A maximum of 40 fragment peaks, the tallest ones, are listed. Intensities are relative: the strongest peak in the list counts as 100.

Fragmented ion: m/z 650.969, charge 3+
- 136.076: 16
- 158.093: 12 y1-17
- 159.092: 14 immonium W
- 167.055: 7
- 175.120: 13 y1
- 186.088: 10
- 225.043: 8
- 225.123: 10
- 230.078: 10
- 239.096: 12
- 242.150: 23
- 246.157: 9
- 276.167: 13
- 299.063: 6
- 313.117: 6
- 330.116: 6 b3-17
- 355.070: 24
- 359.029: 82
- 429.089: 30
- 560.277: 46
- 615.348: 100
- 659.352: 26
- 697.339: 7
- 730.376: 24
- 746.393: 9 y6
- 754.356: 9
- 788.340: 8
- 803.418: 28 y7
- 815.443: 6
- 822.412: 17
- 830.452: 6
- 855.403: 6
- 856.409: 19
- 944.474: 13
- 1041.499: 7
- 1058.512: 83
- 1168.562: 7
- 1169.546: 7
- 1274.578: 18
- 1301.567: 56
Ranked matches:
1) QAM(+15.99)EDNKSDIGWGSQIR (prob. 0.60)

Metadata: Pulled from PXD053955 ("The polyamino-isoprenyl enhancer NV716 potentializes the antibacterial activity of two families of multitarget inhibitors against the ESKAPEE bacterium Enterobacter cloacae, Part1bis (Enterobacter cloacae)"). The biological source of the sample is Enterobacter cloacae. Recorded for this sample: strain: ATCC 23355; material: cell lysate; extract: streptavidin enrichment of click-labelled proteins. Protein cleavage by trypsin. Instrument: Q Exactive Plus. Fragment m/z values are singly charged equivalents where a charge could be assigned, and as recorded otherwise.